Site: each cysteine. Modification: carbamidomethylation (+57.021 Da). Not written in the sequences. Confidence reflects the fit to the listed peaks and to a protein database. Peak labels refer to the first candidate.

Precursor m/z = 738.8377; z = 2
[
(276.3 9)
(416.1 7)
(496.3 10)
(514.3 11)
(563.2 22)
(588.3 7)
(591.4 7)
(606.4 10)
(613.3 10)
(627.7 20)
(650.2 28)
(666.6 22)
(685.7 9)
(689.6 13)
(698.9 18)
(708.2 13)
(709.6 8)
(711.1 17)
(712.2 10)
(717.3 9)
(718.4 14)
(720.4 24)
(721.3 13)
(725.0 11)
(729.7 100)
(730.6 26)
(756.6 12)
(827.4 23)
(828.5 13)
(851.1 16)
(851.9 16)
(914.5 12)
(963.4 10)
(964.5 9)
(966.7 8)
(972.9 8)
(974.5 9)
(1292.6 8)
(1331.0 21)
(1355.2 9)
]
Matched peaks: 276.3 is y2, 496.3 is b5-H2O, 514.3 is b5, 563.2 is y5, 588.3 is y11++, 650.2 is y6, 729.7 is p-H2O++, 756.6 is b7, 827.4 is b8, 828.5 is b8 13C, 914.5 is b9, 963.4 is y9
What it could be:
* GDEIVIEASGDDEK 99%
Monoisotopic mass: 1475.6627 Da; Mass error: -1.3 ppm; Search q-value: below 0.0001; Precursor neutral mass: 1475.661 Da

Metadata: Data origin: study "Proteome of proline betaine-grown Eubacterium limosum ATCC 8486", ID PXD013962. The sample material stems from Eubacterium limosum. Recorded for this sample: strain: ATCC 8486; material: cells; medium: defined medium with 50 mM proline betaine; treatment: growth substrate proline betaine. Protease used: trypsin. Note that the instrument was Orbitrap Fusion. Fragment m/z values are accurate only to about 0.5.